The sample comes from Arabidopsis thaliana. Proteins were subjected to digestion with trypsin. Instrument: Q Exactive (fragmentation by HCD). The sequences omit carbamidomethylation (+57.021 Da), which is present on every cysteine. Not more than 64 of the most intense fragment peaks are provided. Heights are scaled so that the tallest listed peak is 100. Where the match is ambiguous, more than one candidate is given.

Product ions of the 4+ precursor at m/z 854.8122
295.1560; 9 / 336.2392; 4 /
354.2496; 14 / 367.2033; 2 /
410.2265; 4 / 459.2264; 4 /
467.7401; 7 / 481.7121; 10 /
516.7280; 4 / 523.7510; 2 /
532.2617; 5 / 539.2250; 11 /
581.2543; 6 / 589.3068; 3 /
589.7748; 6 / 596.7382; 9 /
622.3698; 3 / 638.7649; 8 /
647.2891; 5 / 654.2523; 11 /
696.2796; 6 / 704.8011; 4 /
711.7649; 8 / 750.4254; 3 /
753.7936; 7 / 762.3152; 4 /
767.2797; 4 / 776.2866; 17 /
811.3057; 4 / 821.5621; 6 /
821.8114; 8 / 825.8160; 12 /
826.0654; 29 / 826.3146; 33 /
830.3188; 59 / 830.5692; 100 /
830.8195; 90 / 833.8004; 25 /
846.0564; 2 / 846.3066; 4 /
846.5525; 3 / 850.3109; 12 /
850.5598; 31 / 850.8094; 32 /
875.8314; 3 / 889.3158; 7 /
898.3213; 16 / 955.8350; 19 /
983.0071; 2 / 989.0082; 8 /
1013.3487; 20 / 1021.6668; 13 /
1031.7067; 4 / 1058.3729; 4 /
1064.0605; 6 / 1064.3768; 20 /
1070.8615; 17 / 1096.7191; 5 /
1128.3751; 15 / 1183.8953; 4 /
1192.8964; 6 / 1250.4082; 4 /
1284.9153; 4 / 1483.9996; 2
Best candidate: KPKPGNQS[+79.9663]DEDDDDEDEDDDDEEDERER (99%)
Mods: phosphorylation on S8 | Elemental formula: C127H191N38O71P | Bond coverage: 19 of 27 | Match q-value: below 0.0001 | Precursor neutral mass: 3415.220 Da | Order not shown by the fragments: P2-K3, P4-N6, E22-D24, E25-R28
Interpreted peaks: y4(2+) at 295.1560, b3-H2O at 336.2392, b3 at 354.2496, b7-NH3(2+) at 367.2033, b8-H3PO4(2+) at 410.2265, b9-H3PO4(2+) at 467.7401, y7(2+) at 481.7121, b9(2+) at 516.7280, b10-H3PO4(2+) at 532.2617, y8(2+) at 539.2250, b10(2+) at 581.2543, y4 at 589.3068, b11-H3PO4(2+) at 589.7748, y9(2+) at 596.7382, b6 at 622.3698, b11(2+) at 638.7649, b12-H3PO4(2+) at 647.2891, y10(2+) at 654.2523, b12(2+) at 696.2796, b13-H3PO4(2+) at 704.8011, y11(2+) at 711.7649, b7 at 750.4254, b13(2+) at 753.7936, b14-H3PO4(2+) at 762.3152, y12-H2O(2+) at 767.2797, y12(2+) at 776.2866, b14(2+) at 811.3057, prec-H3PO4(4+) at 830.3188, prec-H3PO4(4+) 13C at 830.5692, prec-H3PO4(4+) 13C2 at 830.8195, y13(2+) at 833.8004, prec-H2O(4+) at 850.3109, prec-NH3(4+) at 850.5598, prec-NH3(4+) 13C at 850.8094, b15(2+) at 875.8314, y14-H2O(2+) at 889.3158, y14(2+) at 898.3213, y15(2+) at 955.8350, y16(2+) at 1013.3487, y25(3+) at 1021.6668, y17(2+) at 1070.8615, y27(3+) at 1096.7191, y18(2+) at 1128.3751, y19-H2O(2+) at 1183.8953, y19(2+) at 1192.8964, y20(2+) at 1250.4082, y21-H3PO4(2+) at 1284.9153